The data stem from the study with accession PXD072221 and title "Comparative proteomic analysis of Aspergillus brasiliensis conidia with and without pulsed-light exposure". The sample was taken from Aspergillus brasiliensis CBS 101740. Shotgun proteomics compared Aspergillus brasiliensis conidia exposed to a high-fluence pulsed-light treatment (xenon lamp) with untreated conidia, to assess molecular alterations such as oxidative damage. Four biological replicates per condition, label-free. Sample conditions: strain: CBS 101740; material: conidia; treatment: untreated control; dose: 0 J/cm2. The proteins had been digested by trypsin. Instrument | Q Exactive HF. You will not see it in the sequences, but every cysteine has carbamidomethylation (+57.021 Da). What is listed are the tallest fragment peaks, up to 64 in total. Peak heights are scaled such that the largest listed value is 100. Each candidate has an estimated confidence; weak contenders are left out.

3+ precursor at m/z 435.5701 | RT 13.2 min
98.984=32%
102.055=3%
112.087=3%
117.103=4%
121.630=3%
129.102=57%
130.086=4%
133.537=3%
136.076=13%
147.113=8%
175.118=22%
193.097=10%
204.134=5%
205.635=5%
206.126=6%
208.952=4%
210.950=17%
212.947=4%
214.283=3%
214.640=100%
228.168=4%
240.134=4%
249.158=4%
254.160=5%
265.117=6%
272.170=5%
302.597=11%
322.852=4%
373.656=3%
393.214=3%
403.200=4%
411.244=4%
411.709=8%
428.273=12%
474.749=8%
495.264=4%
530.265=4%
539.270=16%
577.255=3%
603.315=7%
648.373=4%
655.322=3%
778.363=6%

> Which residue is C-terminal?
That is arginine (R).

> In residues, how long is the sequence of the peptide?
It has 10 residues.

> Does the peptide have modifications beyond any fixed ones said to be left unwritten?
No, nothing to report.

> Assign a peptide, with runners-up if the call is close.
VKEYIEDPRR
P(correct): 99%
Close rivals: nothing close

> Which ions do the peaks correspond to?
{"y1": 175.118, "y3": 428.273, "y3²⁺": 214.640, "y6²⁺": 393.214, "y7²⁺": 474.749, "y8²⁺": 539.270, "y9²⁺": 603.315, "b2": 228.168, "y3-NH3": 411.244, "y3-NH3²⁺": 206.126, "y5-NH3": 655.322, "y8-H2O²⁺": 530.265, "internal PR": 254.160, "Imm-E": 102.055, "Imm-R-NH3": 112.087, "Imm-Y": 136.076}

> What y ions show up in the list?
y1, y3, y6, y7, y8 and y9.

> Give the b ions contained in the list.
b2.